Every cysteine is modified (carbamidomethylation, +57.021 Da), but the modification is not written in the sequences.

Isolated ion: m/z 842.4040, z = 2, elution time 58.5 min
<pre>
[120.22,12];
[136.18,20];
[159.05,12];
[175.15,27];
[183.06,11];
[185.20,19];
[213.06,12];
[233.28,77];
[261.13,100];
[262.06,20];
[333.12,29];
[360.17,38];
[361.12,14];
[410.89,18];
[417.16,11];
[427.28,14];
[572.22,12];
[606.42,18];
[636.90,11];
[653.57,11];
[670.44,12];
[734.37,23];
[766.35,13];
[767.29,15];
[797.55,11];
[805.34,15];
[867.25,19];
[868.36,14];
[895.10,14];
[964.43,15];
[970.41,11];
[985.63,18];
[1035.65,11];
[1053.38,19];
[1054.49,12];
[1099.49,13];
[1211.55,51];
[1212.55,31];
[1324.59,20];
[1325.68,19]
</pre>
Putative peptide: FLVLGTGETCTGDSAR (confidence 0.99)
Elemental formula: C70H114N20O26S; Calculated monoisotopic mass: 1682.7934 Da; Matched intensity: 57%; Bonds covered: 8 of 15; Protein match: Iron-sulfur-binding reductase (MSMEI_0673, I7FE09); Taxon: Mycolicibacterium smegmatis; Neutral mass: 1682.793 Da; Order taken from the database: F1-L2, G5-T6, G7-E8, C10-D13, S14-A15
Matched peaks:
175.15 y1
233.28 a2
261.13 b2
333.12 y3
360.17 b3
606.42 y12++ or y6
670.44 b7-H2O
766.35 y7
867.25 y8
1053.38 y10
1054.49 y10 iso1
1211.55 y12
1212.55 y12 iso1
1324.59 y13
1325.68 y13 iso1

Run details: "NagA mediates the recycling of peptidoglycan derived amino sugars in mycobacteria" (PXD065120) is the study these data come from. The sample analysed here came from Mycolicibacterium smegmatis. Sample details: material: whole cells; medium: Middlebrook 7H9; time: mid-exponential phase (OD600 0.8); genotype: nagA deletion mutant. The protein sample was treated with trypsin for digestion. The measurements were made on Orbitrap Fusion. The fragment scans are low resolution (about ±0.5 m/z).